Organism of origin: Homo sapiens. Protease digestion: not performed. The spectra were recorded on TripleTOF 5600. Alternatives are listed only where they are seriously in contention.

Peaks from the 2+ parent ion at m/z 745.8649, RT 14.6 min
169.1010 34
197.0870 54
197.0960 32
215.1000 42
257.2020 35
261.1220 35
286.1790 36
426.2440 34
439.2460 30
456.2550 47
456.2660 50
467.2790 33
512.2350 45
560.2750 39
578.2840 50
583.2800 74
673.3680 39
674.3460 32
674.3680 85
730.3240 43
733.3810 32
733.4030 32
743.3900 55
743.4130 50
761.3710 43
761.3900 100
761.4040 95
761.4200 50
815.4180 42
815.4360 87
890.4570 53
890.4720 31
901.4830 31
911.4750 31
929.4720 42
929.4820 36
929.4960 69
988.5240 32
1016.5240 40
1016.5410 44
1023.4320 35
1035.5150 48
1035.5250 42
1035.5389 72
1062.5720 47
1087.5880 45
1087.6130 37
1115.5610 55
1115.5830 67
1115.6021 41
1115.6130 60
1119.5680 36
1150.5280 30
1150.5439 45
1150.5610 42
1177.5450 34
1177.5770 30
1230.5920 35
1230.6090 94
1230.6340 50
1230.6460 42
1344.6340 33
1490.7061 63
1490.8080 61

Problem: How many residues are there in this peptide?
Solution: 14 amino acid residues.

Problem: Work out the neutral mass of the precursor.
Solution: Evaluating 2 × (m/z − 1.00728) gives 1489.715 Da.

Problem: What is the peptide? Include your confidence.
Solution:
1) RIADAFSPASVDNQ | near certain

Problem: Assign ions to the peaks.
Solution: 761.3900 is b7+, 1230.6090 is b12+, 674.3680 is b6+, 1115.5830 is b11+, 743.3900 is b7-H2O+, 456.2550 is b4+, 1087.5880 is a11+, 730.3240 is y7+, 1016.5240 is b10+, 929.4820 is b9+, 261.1220 is y2+, 1344.6340 is b13+, 733.4030 is a7+, 988.5240 is a10+, 911.4750 is b9-H2O+, 901.4830 is a9+

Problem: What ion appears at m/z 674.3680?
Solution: m/z 674.3680 = b6+; the first 6 residues (RIADAF), charge 1+.

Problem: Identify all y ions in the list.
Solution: y2 and y7.